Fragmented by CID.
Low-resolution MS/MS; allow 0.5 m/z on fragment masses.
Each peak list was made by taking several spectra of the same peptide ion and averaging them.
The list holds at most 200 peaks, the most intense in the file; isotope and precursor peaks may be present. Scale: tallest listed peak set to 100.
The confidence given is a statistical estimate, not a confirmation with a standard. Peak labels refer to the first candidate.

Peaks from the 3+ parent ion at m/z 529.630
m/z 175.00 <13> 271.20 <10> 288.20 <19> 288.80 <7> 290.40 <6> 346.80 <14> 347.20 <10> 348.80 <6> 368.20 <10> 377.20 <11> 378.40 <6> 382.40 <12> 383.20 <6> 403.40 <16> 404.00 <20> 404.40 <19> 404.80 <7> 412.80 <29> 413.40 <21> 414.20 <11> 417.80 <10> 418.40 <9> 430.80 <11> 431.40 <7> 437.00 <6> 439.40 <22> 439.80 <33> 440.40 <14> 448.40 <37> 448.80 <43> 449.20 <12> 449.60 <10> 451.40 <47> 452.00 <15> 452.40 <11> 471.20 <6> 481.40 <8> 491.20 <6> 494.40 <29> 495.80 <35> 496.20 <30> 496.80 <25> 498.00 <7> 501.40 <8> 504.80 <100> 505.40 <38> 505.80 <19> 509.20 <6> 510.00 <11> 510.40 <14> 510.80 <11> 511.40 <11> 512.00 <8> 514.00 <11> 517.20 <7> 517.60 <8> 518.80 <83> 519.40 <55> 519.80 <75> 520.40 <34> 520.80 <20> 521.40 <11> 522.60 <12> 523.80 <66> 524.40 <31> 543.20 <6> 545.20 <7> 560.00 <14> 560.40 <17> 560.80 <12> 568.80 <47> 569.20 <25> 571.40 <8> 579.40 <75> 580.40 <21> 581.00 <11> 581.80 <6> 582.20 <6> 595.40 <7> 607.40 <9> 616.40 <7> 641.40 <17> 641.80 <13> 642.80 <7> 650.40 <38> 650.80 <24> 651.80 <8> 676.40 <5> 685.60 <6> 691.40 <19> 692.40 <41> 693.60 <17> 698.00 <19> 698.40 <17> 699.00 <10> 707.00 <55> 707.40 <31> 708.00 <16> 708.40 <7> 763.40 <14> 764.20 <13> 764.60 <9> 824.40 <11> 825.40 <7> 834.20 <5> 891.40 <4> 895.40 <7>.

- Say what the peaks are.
  175.00 y1
288.20 y2
451.40 y3
579.40 y4
290.40 y4(2+)
692.40 y5
763.40 y6
417.80 y7(2+)
271.20 b3
368.20 b4
481.40 b5
595.40 b6
348.80 b7(2+)
377.20 b8(2+)
824.40 b9
412.80 b9(2+)
895.40 b10
448.40 b10(2+)
504.80 b11(2+)
568.80 b12(2+)
650.40 b13(2+)
707.00 b14(2+)
523.80 prec-18(3+)
580.40 y4 M+1
693.60 y5 M+1
825.40 b9 M+1

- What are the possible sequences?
  GGRPLNTGAALQYLR, 99%

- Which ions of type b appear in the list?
  b3, b4, b5, b6, b7, b8, b9, b10, b11, b12, b13 and b14.

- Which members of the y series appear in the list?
  y1, y2, y3, y4, y5, y6 and y7.